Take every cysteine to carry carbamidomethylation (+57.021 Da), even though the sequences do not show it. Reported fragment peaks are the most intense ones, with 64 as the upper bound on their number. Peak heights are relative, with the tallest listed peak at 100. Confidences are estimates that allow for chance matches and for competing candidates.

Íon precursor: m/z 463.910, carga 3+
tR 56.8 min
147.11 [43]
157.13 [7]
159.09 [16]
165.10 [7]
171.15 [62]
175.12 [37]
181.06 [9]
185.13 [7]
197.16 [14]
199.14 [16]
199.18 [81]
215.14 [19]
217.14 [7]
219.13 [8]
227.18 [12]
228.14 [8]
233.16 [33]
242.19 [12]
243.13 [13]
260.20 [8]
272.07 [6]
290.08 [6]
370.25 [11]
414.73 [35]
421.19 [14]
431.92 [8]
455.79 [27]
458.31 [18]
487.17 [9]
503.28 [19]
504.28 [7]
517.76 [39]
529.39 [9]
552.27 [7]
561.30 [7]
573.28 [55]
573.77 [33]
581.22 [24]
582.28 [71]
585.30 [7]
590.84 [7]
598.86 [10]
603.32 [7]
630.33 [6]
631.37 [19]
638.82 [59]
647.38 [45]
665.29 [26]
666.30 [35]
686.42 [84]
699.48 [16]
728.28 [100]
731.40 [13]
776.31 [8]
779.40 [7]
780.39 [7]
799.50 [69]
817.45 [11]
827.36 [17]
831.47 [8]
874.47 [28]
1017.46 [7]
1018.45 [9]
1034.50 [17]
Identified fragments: y(1)+ 147.11, y(2)+ 260.20, y(4)+ 503.28, y(5)+ 631.37, y(6)+ 817.45, y(7)+ 874.47, y(8)+ 1034.50, y(8)++ 517.76, y(9)++ 582.28, y(10)++ 638.82, b(2)+ 227.18, b(5)+ 573.28, y(2)-H2O+ 242.19, y(3)-H2O+ 370.25, y(9)-NH3++ 573.77, a(2)+ 199.18, W immonium 159.09
Putative peptide: LIECGWKDQLK [99%]
Modifications: only the fixed ones
Explained intensity: 37%
Bonds covered: 9 of 10
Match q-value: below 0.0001
From protein: Transcription and mRNA export factor ENY2 (ENY2, G3HAU8)
Protein positions: 67-77
Species: Cricetulus griseus
Neutral mass: 1388.708 Da

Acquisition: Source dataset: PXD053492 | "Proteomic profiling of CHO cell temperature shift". Source organism: Cricetulus griseus. Conditions of this sample: strain: CHO-K1 (monoclonal antibody producing); material: cells; medium: SFM-II; treatment: 37 °C (no shift). The digestion used trypsin. Fragmentation: HCD; instrument: Orbitrap Eclipse.